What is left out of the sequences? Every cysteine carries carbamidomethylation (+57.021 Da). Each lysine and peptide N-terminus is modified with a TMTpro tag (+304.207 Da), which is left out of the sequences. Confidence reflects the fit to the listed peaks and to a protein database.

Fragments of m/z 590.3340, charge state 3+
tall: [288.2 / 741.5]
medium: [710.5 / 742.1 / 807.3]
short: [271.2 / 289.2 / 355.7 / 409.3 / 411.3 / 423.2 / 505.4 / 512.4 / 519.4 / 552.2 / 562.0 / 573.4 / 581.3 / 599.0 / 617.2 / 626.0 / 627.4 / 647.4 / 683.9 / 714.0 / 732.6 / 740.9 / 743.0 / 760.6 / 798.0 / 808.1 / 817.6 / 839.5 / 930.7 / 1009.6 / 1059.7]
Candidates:
* VDQLGLEHGLDLR: 0.99
Molecular formula: C71[13C]7H130N20[15N]2O24 | Explained intensity: 76%
Marked peaks:
y2: 288.2
y6 2+: 355.7
y9 2+: 505.4
b2: 519.4
y5: 573.4
b8 2+: 599.0
y11 2+: 626.0
b9 2+: 627.4
b3: 647.4
y6: 710.5
b11 2+: 741.5
b12 2+: 798.0
b5: 817.6
y7: 839.5
b6: 930.7
y9: 1009.6
b7: 1059.7

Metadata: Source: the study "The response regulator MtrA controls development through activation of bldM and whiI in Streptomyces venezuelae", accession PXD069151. This one is from Streptomyces venezuelae. Mycelium from 5-day agar colonies lysed (SDS, French press, boiling), methanol/chloroform precipitated, trypsin digested, TMT16plex (12 channels) labelled, pooled, high-pH reversed-phase fractionated, analysed on Orbitrap Eclipse with RTS. Experimental condition: strain: NRRL B-65442; material: mycelium from agar colonies; time: 5 days; mixed channels: wild type and mtrA deletion, each on MYM agar and R2YE agar; genome: NZ_CP018074.1. Enzymatic digestion was performed using trypsin. The spectra come from Orbitrap Eclipse, and fragmentation was by CID. Fragment tolerance: 0.5 m/z.